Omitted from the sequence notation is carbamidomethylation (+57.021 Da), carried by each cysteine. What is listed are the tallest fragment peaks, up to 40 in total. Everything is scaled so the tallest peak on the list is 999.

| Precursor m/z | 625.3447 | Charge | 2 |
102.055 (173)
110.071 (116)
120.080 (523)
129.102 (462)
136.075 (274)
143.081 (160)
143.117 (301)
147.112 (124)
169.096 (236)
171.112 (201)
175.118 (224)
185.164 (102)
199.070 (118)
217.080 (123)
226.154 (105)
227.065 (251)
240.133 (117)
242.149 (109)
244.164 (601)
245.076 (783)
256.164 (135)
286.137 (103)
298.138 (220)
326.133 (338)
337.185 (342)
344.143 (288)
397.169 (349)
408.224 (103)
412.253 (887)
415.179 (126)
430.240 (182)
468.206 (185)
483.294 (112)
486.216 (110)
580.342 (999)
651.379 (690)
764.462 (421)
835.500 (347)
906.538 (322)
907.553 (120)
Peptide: EDVAALAPAPAPK
Probability: 0.99
Modified residues: none
Elemental formula: C56H92N14O18
Monoisotopic mass: 1248.6714 Da
Backbone bonds with an ion: 10 of 12
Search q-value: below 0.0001
Protein: Elongation factor 1-gamma (PHATRDRAFT_26176, B7FUD3)
Ion assignments:
mz,ion
102.055,a1+
129.102,y1-H2O+
143.081,internal-AA
143.117,internal-VA-CO
147.112,y1+
169.096,internal-AP
171.112,internal-VA
217.080,a2+
226.154,y2-H2O+
227.065,b2-H2O+
240.133,internal-APA
242.149,internal-VAA
244.164,y2+
245.076,b2+
256.164,internal-AAL
286.137,internal-DVA
326.133,b3-H2O+
337.185,internal-APAP
344.143,b3+
397.169,b4-H2O+
412.253,y4+
415.179,b4+
468.206,b5-H2O+
483.294,y5+
486.216,b5+
580.342,y6+
651.379,y7+
764.462,y8+
835.500,y9+
906.538,y10+

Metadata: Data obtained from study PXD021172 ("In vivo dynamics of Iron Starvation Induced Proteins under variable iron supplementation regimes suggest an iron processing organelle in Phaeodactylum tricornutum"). In terms of species, the sample is from Phaeodactylum tricornutum. Recorded for this sample: material: cells. The protease used was trypsin. These spectra were measured on Q Exactive Plus.